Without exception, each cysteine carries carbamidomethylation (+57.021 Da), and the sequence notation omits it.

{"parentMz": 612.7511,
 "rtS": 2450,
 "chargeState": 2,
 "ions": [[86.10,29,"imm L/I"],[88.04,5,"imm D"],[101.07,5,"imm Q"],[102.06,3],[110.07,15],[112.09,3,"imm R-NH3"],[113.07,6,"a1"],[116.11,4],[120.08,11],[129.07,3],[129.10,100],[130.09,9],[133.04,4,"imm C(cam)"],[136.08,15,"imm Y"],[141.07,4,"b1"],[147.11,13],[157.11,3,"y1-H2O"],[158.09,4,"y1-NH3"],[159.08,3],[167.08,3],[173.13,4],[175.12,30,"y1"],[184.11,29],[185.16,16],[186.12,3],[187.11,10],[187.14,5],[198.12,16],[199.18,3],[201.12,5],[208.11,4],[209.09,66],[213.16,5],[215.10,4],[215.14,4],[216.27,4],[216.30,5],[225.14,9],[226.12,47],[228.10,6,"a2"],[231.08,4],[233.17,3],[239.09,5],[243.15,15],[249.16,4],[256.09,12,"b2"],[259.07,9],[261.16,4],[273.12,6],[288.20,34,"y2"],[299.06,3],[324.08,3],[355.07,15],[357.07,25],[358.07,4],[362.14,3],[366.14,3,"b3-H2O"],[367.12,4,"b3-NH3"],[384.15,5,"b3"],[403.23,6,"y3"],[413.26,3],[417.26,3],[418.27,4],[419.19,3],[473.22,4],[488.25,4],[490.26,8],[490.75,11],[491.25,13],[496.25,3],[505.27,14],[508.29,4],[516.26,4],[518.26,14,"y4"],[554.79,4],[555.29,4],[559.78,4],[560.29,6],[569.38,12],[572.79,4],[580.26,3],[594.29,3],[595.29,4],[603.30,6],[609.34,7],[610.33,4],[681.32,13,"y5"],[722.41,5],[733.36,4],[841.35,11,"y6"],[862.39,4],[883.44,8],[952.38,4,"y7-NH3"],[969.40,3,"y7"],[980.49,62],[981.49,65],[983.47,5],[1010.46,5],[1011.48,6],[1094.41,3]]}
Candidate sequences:
- [Delta:H(2)C(2)]-NDQCYDDIR (80%)

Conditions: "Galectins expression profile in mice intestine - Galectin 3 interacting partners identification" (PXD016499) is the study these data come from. Sample source (organism): Mus musculus. Experimental condition: strain: C57BL/6; material: jejunum enterocytes. The proteins had been digested by trypsin. Fragmentation technique: HCD.